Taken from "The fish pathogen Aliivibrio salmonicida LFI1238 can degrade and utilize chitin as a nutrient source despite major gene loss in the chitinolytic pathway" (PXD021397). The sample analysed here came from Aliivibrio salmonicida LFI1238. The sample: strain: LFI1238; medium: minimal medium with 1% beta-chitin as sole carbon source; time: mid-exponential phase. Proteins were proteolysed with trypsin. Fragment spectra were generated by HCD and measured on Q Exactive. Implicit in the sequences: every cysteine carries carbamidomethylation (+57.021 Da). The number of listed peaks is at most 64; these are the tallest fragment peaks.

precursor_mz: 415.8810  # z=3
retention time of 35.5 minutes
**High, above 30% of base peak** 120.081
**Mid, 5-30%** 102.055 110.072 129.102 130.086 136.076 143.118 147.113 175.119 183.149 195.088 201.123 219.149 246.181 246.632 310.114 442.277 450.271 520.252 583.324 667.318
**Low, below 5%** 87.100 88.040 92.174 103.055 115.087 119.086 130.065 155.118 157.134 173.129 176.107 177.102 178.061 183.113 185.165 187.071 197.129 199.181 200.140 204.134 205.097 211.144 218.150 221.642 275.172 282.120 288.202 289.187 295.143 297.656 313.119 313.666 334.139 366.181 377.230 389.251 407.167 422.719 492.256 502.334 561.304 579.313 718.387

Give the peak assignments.
- y1, 147.113
- y2, 246.181
- y3++, 197.129
- y4, 450.271
- y5, 579.313
- b3, 310.114
- b4, 407.167
- b5, 520.252
- b6, 667.318
- y1-H2O, 129.102
- y1-NH3, 130.086
- y5-H2O, 561.304
- a1, 88.040
- a3, 282.120
- a5, 492.256
- internal GF-CO, 177.102
- internal PL-CO, 183.149
- internal EG, 187.071
- internal GH, 195.088
- internal GF, 205.097
- internal PL, 211.144
- internal FEG, 334.139
- imm. E, 102.055
- imm. H, 110.072
- imm. F, 120.081

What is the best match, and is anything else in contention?
1) DGHPLFEGFVK [0.99]

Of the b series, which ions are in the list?
b3, b4, b5 and b6.

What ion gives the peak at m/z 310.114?
Peak m/z 310.114 -> b3: the first 3 residues (DGH), charge 1+.

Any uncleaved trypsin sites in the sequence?
No missed cleavages.